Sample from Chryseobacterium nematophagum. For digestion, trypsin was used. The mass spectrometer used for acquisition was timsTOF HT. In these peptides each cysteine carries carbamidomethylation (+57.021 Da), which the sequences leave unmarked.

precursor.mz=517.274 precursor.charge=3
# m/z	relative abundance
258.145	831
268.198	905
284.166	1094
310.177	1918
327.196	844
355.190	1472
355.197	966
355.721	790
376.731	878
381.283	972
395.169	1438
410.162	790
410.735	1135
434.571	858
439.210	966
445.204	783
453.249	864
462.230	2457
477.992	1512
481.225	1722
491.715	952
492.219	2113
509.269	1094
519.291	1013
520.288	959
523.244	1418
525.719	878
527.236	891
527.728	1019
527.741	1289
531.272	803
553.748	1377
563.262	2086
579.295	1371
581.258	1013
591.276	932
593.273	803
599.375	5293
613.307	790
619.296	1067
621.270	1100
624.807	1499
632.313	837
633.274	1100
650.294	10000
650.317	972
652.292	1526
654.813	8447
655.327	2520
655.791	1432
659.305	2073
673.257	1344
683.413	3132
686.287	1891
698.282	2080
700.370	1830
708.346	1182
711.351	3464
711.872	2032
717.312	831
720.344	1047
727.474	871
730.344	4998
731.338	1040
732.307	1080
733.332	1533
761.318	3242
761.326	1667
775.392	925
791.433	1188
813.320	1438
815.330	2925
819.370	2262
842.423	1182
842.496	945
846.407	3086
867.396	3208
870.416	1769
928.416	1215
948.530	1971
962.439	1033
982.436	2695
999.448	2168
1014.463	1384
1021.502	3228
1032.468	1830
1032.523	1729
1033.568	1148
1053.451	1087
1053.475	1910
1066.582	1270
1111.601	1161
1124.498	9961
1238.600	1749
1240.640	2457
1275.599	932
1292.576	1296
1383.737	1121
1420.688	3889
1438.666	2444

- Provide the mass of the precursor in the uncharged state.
  1548.800 Da = 3 × (m/z − 1.00728).

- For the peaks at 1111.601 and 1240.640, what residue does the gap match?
  Gap 129.039: glutamate (E), residue mass 129.043.

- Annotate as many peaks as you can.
  y2 +YK at 310.177; y3 +E at 439.210; y5 +GY at 659.305; y6 +A at 730.344; y7 +H at 867.396; y8 +D at 982.436; y8 2+ at 491.715; y9 +A at 1053.475; y9 2+ at 527.236; y10 +A at 1124.498; y11 2+ +I at 619.296; y12 2+ +A at 654.813; y13 2+ +I at 711.351; b7 at 683.413; b8 2+ +H at 410.735; b10 +AG at 948.530; b11 +Y at 1111.601; b12 +E at 1240.640; y10-H2O 2+ at 553.748; internal AADH at 395.169

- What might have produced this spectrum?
  KIAIAADHAGYEYK
ID confidence: 99%

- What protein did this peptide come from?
  Ribose 5-phosphate isomerase B (rpiB, A0A3M7LGT3), residues 4 to 17.

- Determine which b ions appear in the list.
  b7, b8, b10, b11 and b12.

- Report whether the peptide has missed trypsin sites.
  The enzyme failed to cut after K1, giving a count of 1.